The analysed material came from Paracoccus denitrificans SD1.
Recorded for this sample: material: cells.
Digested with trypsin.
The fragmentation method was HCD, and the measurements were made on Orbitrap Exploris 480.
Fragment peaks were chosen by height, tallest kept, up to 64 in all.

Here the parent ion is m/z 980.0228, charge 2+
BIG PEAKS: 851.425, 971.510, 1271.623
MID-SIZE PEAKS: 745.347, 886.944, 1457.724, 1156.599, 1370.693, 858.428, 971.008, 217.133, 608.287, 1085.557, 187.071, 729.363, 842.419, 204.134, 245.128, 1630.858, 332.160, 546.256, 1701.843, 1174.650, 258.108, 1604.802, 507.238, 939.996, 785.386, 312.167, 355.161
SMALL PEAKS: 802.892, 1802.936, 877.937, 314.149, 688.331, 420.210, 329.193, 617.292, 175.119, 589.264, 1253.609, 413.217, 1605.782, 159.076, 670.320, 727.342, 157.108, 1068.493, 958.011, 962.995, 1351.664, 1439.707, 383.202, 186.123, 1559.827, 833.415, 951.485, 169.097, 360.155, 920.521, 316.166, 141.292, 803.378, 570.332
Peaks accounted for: 175.119 y1 +R; 329.193 y3 +PG; 570.332 y6 +GIA; 1174.650 y11; 1802.936 y17; 785.386 b7; 1559.827 b14; 1630.858 b15 +A; 157.108 y1-H2O; 312.167 y3-NH3; 383.202 y4-NH3; 1156.599 b10-H2O; 971.008 precursor-H2O 2+; 971.510 precursor-NH3 2+
Peptide: RANSVQEYLISQGIAPGR [fairly confident]
Elemental formula: C84H139N27O27
Matched intensity: 25%
Cleavages seen: 6 of 17
Source protein: Peptidoglycan-associated lipoprotein (pal, A1AZV5)
Protein positions: 119-136
Species: Paracoccus denitrificans
Measured neutral mass: 1958.031 Da
Residues whose order the peaks leave open: A2-E7, Y8-Q12, G13-I14, P16-G17
Looks chimeric with: GEAPFSVDANLLHTSSEGK, 2+, precursor 979.98. Ions: 187.071 b2; 204.134 y2; 258.108 b3; 355.161 b4; 420.210 y4; 507.238 y5; 589.264 b6; 608.287 y6; 688.331 b7; 745.347 y7; 858.428 y8; 1085.557 y10; 1271.623 y12; 1351.664 b13; 1370.693 y13; 1457.724 y14; 1701.843 y16